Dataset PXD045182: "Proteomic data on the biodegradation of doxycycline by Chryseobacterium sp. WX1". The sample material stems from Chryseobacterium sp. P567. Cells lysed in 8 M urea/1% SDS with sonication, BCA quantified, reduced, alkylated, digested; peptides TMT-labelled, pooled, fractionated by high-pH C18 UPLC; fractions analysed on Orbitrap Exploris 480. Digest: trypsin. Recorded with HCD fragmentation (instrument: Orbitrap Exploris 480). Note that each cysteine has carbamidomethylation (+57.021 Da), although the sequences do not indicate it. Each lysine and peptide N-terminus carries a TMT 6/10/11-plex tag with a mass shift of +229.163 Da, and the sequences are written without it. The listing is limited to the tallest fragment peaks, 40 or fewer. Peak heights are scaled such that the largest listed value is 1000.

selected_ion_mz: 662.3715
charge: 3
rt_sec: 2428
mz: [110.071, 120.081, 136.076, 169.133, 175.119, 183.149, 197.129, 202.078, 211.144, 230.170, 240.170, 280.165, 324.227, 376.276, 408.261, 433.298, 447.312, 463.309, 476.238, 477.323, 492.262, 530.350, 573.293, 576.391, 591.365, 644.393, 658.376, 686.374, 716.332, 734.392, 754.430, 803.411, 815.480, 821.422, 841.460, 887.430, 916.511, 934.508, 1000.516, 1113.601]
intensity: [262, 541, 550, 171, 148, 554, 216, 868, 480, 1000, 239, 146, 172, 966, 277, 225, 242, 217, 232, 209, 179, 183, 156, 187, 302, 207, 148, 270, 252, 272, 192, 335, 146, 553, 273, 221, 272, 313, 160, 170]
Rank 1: DFIESLPLSYNTK (firm, 99%)
Molecular formula: C86[13C]8H147N17[15N]2O27; Theoretical neutral mass: 1984.0923 Da; Precursor error: +0.2 ppm; Bonds covered: 9 of 12; From protein: Peptidase domain-containing ABC transporter (EU348_20235, A0A411DSP6); Residues: 608-620; Observed mass: 1984.093 Da
Peak identities:
m/z 230.17: cleaved tag
m/z 376.28: y1
m/z 821.42: b5
m/z 136.08: immonium Y
m/z 120.08: immonium F
m/z 803.41: b5-H2O
m/z 934.51: b6
m/z 591.37: y3
m/z 841.46: y5
m/z 734.39: b4
m/z 477.32: y2
m/z 754.43: y4
m/z 492.26: b2
m/z 324.23: int LPL